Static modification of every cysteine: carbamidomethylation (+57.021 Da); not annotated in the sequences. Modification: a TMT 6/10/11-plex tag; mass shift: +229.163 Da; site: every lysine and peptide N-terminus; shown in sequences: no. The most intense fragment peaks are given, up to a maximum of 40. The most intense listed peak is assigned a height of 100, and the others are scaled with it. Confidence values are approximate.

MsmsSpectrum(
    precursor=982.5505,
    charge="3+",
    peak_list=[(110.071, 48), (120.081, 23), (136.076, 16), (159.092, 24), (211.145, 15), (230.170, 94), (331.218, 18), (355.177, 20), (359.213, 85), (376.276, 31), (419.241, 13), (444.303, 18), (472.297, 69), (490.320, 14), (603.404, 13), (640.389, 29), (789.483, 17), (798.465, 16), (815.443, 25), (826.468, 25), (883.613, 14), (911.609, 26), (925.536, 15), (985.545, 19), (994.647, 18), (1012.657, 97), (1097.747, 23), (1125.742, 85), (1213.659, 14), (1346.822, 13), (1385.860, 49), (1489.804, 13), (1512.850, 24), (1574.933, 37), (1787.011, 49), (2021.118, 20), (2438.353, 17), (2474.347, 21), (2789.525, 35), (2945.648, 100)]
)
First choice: ELPAWVSFPDVEKAEWLNK (firm)
PTMs: only the fixed ones
Formula: C131[13C]12H216N27[15N]3O36
Theoretical neutral mass: 2944.6307 Da
Intensity explained: 58%
Source protein: Extended synaptotagmin-1 (ESYT1, Q9BSJ8)
Position in protein: 126-144
Observed mass: 2944.630 Da
Residues whose order the peaks leave open: P3-A4, S7-F8, P9-D10, V11-E12, K13-E15
Fragment matches: imm F at 120.08, imm W at 159.09, internal LP at 211.15, whole tag at 230.17, a1 at 331.22, internal PAW at 355.18, b1 at 359.21, y1 at 376.28, a2 at 444.30, b2 at 472.30, y2 at 490.32, y3 at 603.40, b4 at 640.39, y4 at 789.48, b5 at 826.47, b6 at 925.54, y7 at 1346.82, y9 at 1574.93, y11 at 1787.01, y13 at 2021.12, y17 at 2474.35, parent at 2945.65

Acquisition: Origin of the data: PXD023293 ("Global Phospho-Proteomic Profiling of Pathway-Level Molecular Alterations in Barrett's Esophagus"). The sample analysed here came from Homo sapiens. The proteins underwent trypsin digestion. MS used: Q Exactive HF-X. These are deconvoluted peaks, so an ion of higher charge, the precursor included, can appear at its 1+ m/z.